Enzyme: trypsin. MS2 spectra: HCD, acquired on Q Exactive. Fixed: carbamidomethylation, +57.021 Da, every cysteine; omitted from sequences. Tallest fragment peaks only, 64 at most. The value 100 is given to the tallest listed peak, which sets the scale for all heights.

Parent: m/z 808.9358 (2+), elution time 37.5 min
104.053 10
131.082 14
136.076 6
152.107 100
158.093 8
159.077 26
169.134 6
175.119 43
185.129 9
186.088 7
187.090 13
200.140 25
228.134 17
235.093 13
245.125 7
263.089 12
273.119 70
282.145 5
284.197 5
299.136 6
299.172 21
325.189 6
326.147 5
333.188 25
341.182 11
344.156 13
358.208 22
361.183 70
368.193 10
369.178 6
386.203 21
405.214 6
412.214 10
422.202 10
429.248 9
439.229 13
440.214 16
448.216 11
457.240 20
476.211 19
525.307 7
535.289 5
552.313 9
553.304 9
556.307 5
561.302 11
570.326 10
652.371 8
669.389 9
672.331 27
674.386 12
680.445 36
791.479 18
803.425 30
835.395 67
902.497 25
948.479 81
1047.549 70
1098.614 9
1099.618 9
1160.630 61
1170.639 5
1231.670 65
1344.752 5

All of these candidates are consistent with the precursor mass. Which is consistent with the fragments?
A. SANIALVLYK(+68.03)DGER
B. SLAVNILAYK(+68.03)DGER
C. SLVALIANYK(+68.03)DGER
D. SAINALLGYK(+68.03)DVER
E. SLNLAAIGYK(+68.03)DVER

A, peptide SANIALVLYK(+68.03)DGER.

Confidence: 99%
What each peak is: 131.082: a2 | 136.076: imm(Y) | 158.093: y1-NH3 | 159.077: b2 | 175.119: y1 | 185.129: int(IA) | 186.088: int(AN) | 200.140: int(NI-CO) | 228.134: int(NI) | 245.125: a3 | 273.119: b3 | 284.197: int(ALV) | 299.172: int(ANI) | 344.156: y3-NH3 | 358.208: a4 | 361.183: y3 | 368.193: b4-H2O | 369.178: b4-NH3 | 386.203: b4 | 429.248: a5 | 439.229: b5-H2O | 440.214: b5-NH3 | 457.240: b5 | 476.211: y4 | 552.313: b6-H2O | 553.304: b6-NH3 | 570.326: b6 | 652.371: b7-NH3 | 669.389: b7 | 672.331: y5 | 835.395: y6 | 948.479: y7 | 1047.549: y8 | 1160.630: y9 | 1231.670: y10 | 1344.752: y11